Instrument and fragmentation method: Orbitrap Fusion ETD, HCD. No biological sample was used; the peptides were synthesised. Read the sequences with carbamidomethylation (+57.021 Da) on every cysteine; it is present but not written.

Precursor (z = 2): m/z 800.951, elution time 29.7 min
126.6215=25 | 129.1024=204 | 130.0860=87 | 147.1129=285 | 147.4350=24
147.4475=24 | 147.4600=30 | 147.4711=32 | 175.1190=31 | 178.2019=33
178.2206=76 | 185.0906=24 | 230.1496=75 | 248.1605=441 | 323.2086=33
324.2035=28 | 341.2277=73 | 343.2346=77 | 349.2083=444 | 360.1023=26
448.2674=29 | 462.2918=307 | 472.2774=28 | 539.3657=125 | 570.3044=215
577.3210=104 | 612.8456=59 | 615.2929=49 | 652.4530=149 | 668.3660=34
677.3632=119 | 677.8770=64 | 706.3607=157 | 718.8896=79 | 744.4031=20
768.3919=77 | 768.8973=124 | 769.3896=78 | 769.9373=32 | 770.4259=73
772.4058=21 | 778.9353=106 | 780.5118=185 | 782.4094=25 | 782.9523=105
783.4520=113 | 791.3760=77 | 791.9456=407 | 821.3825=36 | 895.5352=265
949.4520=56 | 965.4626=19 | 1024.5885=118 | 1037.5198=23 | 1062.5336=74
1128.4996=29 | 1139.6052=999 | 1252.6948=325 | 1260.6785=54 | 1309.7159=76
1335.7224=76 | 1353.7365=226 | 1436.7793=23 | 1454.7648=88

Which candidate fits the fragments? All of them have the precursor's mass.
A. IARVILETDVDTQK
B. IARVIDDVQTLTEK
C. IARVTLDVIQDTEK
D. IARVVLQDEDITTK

Candidate D. Ion matches (b and y): 5 for A, 7 for B, 6 for C and 24 for D.

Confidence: 99%
Ions assigned: y1-H2O (129.1024), y1-NH3 (130.0860), y1 (147.1129), y2-H2O (230.1496), y2 (248.1605), b3-NH3 (324.2035), b3 (341.2277), y3 (349.2083), int. DED (360.1023), b8(2+) (448.2674), y4 (462.2918), b5 (539.3657), b10(2+) (570.3044), y5 (577.3210), b6 (652.4530), b12-H2O(2+) (668.3660), b12(2+) (677.3632), y6 (706.3607), b13-H2O(2+) (718.8896), y13(2+) (744.4031), b7 (780.5118), p-H2O(2+) (791.9456), y7 (821.3825), b8 (895.5352), y8 (949.4520), b9 (1024.5885), y9 (1062.5336), b10 (1139.6052), b11 (1252.6948), y11 (1260.6785), b12-H2O (1335.7224), b12 (1353.7365), b13-H2O (1436.7793), b13 (1454.7648)